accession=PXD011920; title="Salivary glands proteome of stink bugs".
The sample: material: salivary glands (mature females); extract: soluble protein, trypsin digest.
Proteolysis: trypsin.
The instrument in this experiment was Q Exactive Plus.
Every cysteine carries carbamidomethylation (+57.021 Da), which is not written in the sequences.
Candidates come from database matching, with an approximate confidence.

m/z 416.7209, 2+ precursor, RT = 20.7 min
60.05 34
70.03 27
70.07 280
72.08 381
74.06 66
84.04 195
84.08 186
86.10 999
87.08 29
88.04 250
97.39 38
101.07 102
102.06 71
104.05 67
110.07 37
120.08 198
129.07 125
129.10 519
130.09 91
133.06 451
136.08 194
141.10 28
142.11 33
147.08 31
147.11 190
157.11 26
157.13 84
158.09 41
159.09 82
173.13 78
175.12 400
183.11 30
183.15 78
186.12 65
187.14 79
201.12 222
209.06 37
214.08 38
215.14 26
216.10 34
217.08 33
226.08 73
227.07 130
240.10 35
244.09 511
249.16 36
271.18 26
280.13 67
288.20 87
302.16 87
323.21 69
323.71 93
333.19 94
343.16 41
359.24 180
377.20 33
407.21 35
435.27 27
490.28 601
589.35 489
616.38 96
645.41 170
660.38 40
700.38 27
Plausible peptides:
1. DQVMALR 0.95
Formula: C34H61N11O11S
Matched intensity: 52%
Bonds covered: 5 of 6
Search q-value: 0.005
Residues whose order the peaks leave open: D1-Q2
Labelled peaks: 72.08 Imm-V, 84.04 Imm-Q-NH3, 86.10 Imm-L/I, 88.04 a(1), 101.07 Imm-Q, 104.05 Imm-M, 157.11 y(1)-H2O, 158.09 y(1)-NH3, 175.12 y(1), 216.10 a(2), 226.08 b(2)-H2O, 227.07 b(2)-NH3, 244.09 b(2), 271.18 y(2)-NH3, 288.20 y(2), 343.16 b(3), 359.24 y(3), 490.28 y(4), 589.35 y(5), 700.38 y(6)-NH3